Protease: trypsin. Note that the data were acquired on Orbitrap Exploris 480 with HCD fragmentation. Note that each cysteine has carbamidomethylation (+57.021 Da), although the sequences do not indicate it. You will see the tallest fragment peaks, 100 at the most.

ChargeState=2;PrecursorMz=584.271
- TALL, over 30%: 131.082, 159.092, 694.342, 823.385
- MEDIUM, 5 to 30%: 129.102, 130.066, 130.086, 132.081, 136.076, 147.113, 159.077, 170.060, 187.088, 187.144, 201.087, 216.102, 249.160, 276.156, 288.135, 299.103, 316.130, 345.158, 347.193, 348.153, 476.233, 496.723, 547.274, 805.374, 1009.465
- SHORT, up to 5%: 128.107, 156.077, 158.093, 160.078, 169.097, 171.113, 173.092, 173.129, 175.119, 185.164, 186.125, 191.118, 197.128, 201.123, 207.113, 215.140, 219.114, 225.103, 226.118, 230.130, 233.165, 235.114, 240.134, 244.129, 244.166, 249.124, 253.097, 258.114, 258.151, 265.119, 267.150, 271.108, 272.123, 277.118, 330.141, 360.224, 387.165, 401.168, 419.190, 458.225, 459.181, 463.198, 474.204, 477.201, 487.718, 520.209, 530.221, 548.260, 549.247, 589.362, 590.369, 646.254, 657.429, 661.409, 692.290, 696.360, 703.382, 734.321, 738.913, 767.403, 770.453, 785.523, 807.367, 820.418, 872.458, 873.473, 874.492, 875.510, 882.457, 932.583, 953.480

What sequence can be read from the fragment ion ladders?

Precursor m/z 584.271 at 2+ works out to 1166.527 Da neutral mass.

y series | from C-terminus | start H2O + H+ (19.018):
y1 147.113: +128.095 = K
y2 276.156: +129.043 = E
y3 347.193: +71.037 = A
y4 476.233: +129.040 = E
y5 547.274: +71.041 = A
y6 694.342: +147.068 = F
y7 823.385: +129.043 = E
y8 1009.465: +186.080 = W
Remainder from the last y ion to MH+: 158.07 = a gap that fits A + S, or G + T (order open)

Start at 1.007 (a proton) and follow the b series from the N-terminus:
b2 159.077: +158.070 = a gap that fits A + S, or G + T (order open)
b3 345.158: +186.081 = W
b4 474.204: +129.046 = E

Putting the steps together: <gap 158.070>WEFAEAEK. This is not a full sequence.

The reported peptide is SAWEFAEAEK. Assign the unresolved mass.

158.070 Da is SA, whose residues add up to 158.069.
Whole peptide: calculated 1166.524 Da, measured 1166.527.

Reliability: 0.99
Annotated peaks: 147.113: y1, 276.156: y2, 347.193: y3, 476.233: y4, 547.274: y5, 694.342: y6, 823.385: y7, 1009.465: y8, 159.077: b2, 345.158: b3, 474.204: b4, 129.102: y1-H2O, 130.086: y1-NH3, 458.225: y4-H2O, 805.374: y7-H2O, 496.723: y8-NH3^2, 131.082: a2, 173.092: internal AE-CO, 191.118: internal FA-CO, 201.087: internal AE, 219.114: internal FA, 249.124: internal EF-CO, 272.123: internal AEA, 277.118: internal EF, 288.135: internal WE-CO, 316.130: internal WE, 387.165: internal AWE, 401.168: internal AEAE, 419.190: internal FAEA, 463.198: internal WEF, 477.201: internal EFAE, 159.092: immonium W, 160.078: b2 isotope